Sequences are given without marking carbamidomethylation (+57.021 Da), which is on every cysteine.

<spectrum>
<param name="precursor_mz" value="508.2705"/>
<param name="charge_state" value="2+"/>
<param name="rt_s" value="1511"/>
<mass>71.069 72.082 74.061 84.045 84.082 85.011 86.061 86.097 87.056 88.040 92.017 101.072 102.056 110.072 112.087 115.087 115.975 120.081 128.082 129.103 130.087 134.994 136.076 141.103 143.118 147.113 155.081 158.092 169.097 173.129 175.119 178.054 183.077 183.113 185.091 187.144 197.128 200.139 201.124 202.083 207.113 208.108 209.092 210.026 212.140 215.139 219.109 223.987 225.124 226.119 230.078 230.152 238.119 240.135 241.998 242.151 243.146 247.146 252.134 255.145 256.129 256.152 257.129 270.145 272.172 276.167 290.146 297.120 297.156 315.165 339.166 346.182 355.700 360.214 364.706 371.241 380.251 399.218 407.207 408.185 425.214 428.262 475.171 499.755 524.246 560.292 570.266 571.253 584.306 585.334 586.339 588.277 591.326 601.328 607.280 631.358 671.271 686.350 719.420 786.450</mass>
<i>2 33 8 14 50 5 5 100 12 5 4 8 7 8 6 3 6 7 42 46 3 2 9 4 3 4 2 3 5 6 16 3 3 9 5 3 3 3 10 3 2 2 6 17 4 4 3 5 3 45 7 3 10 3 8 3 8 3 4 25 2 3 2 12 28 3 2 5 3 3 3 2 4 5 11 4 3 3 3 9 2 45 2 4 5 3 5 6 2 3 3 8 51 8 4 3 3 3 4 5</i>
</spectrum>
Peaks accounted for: 175.119 y(1) | 272.172 y(2) | 371.241 y(3) | 428.262 y(4) | 591.326 y(5) | 719.420 y(6) | 360.214 y(6)^2 | 183.077 b(2) | 297.120 b(3) | 425.214 b(4) | 588.277 b(5) | 158.092 y(1)-17 | 255.145 y(2)-17 | 407.207 b(4)-18 | 408.185 b(4)-17 | 570.266 b(5)-18 | 571.253 b(5)-17 | 84.045 a(1) | 155.081 a(2) | 499.755 precursor-17^2 | 72.082 Imm-V | 84.082 Imm-K-17 | 87.056 Imm-N | 101.072 Imm-Q | 112.087 Imm-R-17 | 136.076 Imm-Y
Best match: [Gln->pyro-Glu]-QANKYGVPR
Conf.: confident, 99%
Mods: cyclisation to pyroglutamate on the N-terminus
Chemical formula: C45H70N14O13
Theoretical neutral mass: 1014.5247 Da
Precursor error: +1.7 ppm
Order taken from the database: Q1-A2

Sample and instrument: Proteins were digested with trypsin. Mass spectrometer: Q Exactive HF. Fragmentation method: HCD.